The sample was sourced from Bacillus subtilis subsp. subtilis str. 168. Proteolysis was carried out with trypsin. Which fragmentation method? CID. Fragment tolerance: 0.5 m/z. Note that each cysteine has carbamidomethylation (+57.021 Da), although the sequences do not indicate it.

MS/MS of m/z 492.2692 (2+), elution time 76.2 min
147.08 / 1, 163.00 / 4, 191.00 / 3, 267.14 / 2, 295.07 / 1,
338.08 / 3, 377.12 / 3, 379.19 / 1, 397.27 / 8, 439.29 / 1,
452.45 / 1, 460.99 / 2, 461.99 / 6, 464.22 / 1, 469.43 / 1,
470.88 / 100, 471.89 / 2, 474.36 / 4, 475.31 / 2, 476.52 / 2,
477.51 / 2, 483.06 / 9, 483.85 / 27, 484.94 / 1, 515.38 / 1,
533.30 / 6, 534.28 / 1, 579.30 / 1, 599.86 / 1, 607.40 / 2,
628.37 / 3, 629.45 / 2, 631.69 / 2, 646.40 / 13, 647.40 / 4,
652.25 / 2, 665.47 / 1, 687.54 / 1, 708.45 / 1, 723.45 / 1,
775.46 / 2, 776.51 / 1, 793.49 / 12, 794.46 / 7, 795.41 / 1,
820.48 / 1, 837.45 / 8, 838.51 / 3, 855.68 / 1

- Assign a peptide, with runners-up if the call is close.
  [Carbamyl]-FFIRTEK
How sure: highly likely, 85%
Other possibilities: something unlisted, less likely, 15%

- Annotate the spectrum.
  {"163.00": "a1", "191.00": "b1", "338.08": "b2", "377.12": "y3", "397.27": "y6^2", "483.06": "parent-H2O^2", "533.30": "y4", "534.28": "y4 isotope", "607.40": "b4", "628.37": "y5-H2O", "646.40": "y5", "647.40": "y5 isotope", "793.49": "y6", "794.46": "y6 isotope", "837.45": "b6", "838.51": "b6 isotope"}

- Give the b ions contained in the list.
  b1, b2, b4 and b6.

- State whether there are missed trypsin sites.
  missed=1; after R4.

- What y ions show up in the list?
  y3, y4, y5 and y6.